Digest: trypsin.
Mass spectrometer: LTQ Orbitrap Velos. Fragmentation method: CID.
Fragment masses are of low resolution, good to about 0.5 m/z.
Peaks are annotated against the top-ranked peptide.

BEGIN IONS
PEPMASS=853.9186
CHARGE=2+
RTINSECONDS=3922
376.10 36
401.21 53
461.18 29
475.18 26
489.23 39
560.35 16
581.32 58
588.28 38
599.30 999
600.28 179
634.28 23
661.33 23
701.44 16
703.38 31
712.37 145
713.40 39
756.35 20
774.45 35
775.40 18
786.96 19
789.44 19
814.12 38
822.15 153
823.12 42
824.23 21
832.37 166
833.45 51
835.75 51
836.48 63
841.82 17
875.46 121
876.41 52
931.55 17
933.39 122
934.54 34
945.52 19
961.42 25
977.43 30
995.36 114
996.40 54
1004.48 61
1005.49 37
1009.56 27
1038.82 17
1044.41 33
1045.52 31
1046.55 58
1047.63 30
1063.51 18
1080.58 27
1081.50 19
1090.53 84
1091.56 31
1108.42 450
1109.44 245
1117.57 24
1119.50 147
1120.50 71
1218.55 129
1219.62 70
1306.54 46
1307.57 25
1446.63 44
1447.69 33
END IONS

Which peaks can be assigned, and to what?
401.21 y3+ | 599.30 y5+ | 712.37 y6+ | 875.46 y7+ | 1004.48 y8+ | 1119.50 y9+ | 1218.55 y10+ | 1446.63 y12+ | 376.10 b3+ | 489.23 b4+ | 588.28 b5+ | 703.38 b6+ | 832.37 b7+ | 995.36 b8+ | 1108.42 b9+ | 1306.54 b11+ | 581.32 y5-H2O+ | 977.43 b8-H2O+ | 1090.53 b9-H2O+ | 461.18 a4+ | 1080.58 a9+ | 600.28 y5+ isotope | 713.40 y6+ isotope | 833.45 b7+ isotope | 876.41 y7+ isotope | 996.40 b8+ isotope | 1005.49 y8+ isotope | 1091.56 b9-H2O+ isotope | 1109.44 b9+ isotope | 1120.50 y9+ isotope | 1219.62 y10+ isotope | 1307.57 b11+ isotope | 1447.69 y12+ isotope

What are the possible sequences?
LM[+15.9949]DIVDEYIPTPER
Match confidence: 99%

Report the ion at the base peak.
At m/z 599.30: y5+, corresponding to the last 5 residues (PTPER), charge 1+.

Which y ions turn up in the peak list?
y3, y5, y6, y7, y8, y9, y10 and y12.